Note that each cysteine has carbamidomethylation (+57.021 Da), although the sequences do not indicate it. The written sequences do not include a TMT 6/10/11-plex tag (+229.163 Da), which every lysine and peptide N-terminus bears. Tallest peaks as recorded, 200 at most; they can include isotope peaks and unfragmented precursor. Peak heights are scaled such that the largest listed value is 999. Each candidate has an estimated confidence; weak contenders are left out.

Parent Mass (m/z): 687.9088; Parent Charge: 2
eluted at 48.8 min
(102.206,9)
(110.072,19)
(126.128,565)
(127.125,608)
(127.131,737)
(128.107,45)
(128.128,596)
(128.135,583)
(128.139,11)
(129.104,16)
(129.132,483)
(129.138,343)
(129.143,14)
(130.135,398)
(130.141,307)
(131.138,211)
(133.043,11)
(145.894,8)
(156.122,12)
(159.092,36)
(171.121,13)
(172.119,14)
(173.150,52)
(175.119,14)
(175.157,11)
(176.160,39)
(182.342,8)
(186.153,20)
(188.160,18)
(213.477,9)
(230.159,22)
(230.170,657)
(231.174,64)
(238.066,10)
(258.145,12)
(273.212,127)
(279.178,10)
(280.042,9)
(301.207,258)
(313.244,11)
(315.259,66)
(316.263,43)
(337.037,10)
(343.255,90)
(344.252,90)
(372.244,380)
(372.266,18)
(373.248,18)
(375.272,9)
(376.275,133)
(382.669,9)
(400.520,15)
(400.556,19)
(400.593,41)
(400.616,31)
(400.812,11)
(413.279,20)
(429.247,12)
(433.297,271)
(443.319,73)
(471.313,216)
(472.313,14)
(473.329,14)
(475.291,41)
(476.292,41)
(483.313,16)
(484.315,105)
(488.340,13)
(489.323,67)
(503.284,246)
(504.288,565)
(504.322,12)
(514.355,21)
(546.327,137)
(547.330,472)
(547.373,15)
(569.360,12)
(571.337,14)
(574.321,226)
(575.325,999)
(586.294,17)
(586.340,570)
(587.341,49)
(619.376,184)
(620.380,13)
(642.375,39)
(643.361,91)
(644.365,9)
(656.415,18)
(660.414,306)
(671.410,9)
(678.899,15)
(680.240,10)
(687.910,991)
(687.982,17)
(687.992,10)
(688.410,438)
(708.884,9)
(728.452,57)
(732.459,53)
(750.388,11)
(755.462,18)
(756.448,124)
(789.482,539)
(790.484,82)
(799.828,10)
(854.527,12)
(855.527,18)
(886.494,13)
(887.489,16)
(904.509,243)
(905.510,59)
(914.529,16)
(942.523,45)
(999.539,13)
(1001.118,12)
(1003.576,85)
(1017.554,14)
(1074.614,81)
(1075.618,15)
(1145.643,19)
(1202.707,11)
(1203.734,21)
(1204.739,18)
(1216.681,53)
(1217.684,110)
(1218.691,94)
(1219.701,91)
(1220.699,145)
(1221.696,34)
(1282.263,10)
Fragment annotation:
687.910,precursor^2+
127.131,reporter ion
230.170,whole tag
127.125,reporter ion
128.128,reporter ion
128.135,reporter ion
586.340,b4
126.128,reporter ion
789.482,y5
129.132,reporter ion
688.410,precursor^2+ isotope
130.135,reporter ion
372.244,b2
129.138,reporter ion
130.141,reporter ion
433.297,y2
301.207,b1
904.509,y6
471.313,b3
131.138,reporter ion
619.376,y3
376.275,y1
273.212,a1
756.448,b6
643.361,b5
344.252,a2
1003.576,y7
790.484,y5 isotope
1074.614,y8
443.319,a3
231.174,whole tag isotope
905.510,y6 isotope
728.452,a6
732.459,y4
587.341,b4 isotope
942.523,b7
159.092,W immonium
373.248,b2 isotope
914.529,a7
887.489,y6-NH3
1075.618,y8 isotope
678.899,precursor-H2O^2+
129.143,reporter ion
472.313,b3 isotope
999.539,b8
620.380,y3 isotope
128.139,reporter ion
644.365,b5 isotope
Candidate sequences: {"AAVN[Deamidated]GLWGK": "99%"}
PTMs: deamidation on N4
Elemental formula: C58[13C]8H105N13[15N]2O16
Intensity explained: 69%
Backbone bonds with an ion: 8 of 8
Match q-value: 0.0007
Measured neutral mass: 1373.803 Da

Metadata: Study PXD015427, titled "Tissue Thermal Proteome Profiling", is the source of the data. In terms of species, the sample is from Rattus norvegicus. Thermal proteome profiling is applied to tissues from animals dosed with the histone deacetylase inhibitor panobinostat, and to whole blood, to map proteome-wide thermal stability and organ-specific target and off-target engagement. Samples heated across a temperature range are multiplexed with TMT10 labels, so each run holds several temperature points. Enzyme used for proteolysis: trypsin. Data were collected with HCD fragmentation on Q Exactive.